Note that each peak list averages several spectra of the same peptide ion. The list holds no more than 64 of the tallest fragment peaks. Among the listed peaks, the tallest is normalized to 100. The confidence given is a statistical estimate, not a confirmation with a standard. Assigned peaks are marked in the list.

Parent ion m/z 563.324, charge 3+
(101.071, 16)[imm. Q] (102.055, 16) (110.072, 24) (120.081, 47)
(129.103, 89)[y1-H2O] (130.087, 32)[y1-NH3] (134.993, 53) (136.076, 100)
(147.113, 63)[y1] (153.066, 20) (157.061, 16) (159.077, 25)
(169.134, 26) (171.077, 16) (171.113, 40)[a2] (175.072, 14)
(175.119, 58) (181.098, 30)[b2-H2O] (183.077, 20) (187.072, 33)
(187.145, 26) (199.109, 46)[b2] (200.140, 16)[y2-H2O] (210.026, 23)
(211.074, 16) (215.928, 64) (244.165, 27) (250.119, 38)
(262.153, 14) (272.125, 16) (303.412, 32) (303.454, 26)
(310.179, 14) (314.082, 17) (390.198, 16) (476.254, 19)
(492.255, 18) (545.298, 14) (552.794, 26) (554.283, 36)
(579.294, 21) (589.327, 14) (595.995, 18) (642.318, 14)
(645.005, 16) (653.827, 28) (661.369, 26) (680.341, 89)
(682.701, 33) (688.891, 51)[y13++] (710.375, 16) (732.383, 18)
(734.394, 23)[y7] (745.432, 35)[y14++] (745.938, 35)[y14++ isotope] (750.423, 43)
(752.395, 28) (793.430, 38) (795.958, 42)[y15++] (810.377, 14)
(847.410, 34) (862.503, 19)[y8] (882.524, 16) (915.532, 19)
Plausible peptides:
  PTITTAQIKSTLQSAK (90%)
Elemental formula: C73H130N20O25
Theoretical neutral mass: 1686.9516 Da
Order not fixed by the main ion series: T4-I8, S10-A15

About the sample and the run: Source organism: Escherichia coli. Acquired with HCD fragmentation.